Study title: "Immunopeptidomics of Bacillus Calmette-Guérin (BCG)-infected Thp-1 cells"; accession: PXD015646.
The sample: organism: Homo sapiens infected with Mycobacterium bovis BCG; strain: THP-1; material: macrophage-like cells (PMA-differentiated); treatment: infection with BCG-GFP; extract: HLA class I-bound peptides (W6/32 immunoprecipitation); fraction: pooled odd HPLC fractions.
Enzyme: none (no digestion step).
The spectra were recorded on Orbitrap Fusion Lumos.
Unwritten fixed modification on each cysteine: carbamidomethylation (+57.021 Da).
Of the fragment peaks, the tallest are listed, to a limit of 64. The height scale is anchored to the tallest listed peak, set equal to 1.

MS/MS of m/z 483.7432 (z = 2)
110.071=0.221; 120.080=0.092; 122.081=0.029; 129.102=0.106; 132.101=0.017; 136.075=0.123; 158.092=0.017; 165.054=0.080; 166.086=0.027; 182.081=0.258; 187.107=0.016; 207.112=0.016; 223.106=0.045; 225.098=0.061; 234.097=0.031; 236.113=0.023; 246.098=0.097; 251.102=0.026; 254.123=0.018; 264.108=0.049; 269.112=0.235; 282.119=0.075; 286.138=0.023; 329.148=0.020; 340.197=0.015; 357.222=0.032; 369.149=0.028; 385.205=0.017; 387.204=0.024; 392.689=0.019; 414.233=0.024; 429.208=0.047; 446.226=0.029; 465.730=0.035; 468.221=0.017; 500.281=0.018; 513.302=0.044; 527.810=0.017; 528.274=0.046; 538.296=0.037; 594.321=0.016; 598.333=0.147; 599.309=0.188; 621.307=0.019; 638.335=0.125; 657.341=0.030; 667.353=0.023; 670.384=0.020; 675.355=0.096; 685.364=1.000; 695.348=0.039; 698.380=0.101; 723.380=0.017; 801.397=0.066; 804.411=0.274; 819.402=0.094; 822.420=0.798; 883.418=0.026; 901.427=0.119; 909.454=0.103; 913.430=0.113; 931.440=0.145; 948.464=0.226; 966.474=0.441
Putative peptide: GSHSLRYF
Confidence: 0.99
Other candidates: -
PTMs: none | Elemental formula: C44H63N13O12 | Precursor mass error: -0.1 ppm | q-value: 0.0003 | From protein: HLA class I histocompatibility antigen, alpha chain F (HLA-F, P30511) | Protein positions: 22-29 | Precursor neutral mass: 965.472 Da | Residues the ladder does not order: L5-R6
Assigned peaks:
y1 +F: 166.086
y2 +Y: 329.148
y4 +LR: 598.333
y5 +S: 685.364
y6 +H: 822.420
y7 +S: 909.454
b3 +GSH: 282.119
b4 +S: 369.149
b6 +LR: 638.335
b7 +Y: 801.397
y3-NH3: 468.221
y5-H2O: 667.353
y6-H2O: 804.411
y7-H2O++: 446.226
b3-H2O: 264.108
b6-NH3: 621.307
b7-NH3++: 392.689
a3: 254.123
p: 966.474
SH internal: 225.098
SLR internal: 357.222
Imm-H: 110.071
Imm-F: 120.080
Imm-Y: 136.075